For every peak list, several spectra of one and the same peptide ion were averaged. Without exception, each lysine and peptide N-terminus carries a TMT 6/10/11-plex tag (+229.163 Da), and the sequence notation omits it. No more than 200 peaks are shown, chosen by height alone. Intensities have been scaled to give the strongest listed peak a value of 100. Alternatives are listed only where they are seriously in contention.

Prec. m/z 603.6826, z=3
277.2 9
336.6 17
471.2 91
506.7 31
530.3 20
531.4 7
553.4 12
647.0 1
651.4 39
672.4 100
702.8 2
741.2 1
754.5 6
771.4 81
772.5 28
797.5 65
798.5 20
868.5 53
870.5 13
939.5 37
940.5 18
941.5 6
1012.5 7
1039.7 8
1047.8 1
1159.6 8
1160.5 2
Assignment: GTAAAAVVAAFPHIQR
Conf.: 0.99
Molecular formula: C79[13C]4H134N23[15N]O21
Cleavages seen: 8 of 15
Protein: TRIBOA-glucoside O-methyltransferase BX7 (BX7, B1P123)
Organism: Zea mays
Residues whose order the peaks leave open: G1-A4, H13-R16
Fragment matches:
| m/z | ion |
|---|---|
| 553.4 | y4 |
| 277.2 | y4^2 |
| 797.5 | y6 |
| 868.5 | y7 |
| 939.5 | y8 |
| 530.3 | b4 |
| 672.4 | b6 |
| 336.6 | b6^2 |
| 771.4 | b7 |
| 870.5 | b8 |
| 941.5 | b9 |
| 471.2 | b9^2 |
| 1012.5 | b10 |
| 506.7 | b10^2 |
| 1159.6 | b11 |
| 531.4 | b4 M+1 |
| 772.5 | b7 M+1 |
| 798.5 | y6 M+1 |
| 940.5 | y8 M+1 |
| 1160.5 | b11 M+1 |

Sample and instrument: Organism of origin: Zea mays. Fragmentation was done with CID. Fragment tolerance: 0.5 m/z.